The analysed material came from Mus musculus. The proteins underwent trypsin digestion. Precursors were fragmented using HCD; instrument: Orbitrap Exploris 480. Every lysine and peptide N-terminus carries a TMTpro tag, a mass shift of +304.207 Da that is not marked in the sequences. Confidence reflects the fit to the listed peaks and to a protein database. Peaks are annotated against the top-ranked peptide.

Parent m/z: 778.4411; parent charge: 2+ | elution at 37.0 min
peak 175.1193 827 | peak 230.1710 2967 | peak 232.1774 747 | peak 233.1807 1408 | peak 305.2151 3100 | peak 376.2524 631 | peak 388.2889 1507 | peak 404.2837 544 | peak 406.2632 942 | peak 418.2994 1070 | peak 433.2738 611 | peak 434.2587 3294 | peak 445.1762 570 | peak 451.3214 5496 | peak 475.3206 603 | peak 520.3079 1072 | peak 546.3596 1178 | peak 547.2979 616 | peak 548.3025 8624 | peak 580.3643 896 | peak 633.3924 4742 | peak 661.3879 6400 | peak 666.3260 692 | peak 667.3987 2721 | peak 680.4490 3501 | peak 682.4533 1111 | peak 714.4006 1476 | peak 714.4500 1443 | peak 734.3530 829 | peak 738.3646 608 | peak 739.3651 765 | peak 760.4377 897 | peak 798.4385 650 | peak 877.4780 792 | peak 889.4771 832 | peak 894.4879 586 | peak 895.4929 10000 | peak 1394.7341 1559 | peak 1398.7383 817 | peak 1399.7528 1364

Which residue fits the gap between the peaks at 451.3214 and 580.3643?
A gap of 129.0429 fits glutamate (E), residue mass 129.0426.

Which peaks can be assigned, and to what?
y1 +K: 451.3214
y2 +E: 580.3643
y3 +S: 667.3987
y4 +M: 798.4385
y5 +P: 895.4929
b1 +E: 434.2587
b2 +N: 548.3025
b3 +I: 661.3879
b5 +PM: 889.4771
y5-18: 877.4780
a1: 406.2632
a2: 520.3079
a3: 633.3924
int. PMSE: 445.1762
cleaved tag: 305.2151

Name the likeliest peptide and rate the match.
1) ENIPMSEK (confidence 99%)

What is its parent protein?
Cytochrome P450 2C38 (Cyp2c38, P56655), residues 98 to 105.

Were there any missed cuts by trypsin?
Missed sites: 0.

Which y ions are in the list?
y1, y2, y3, y4 and y5.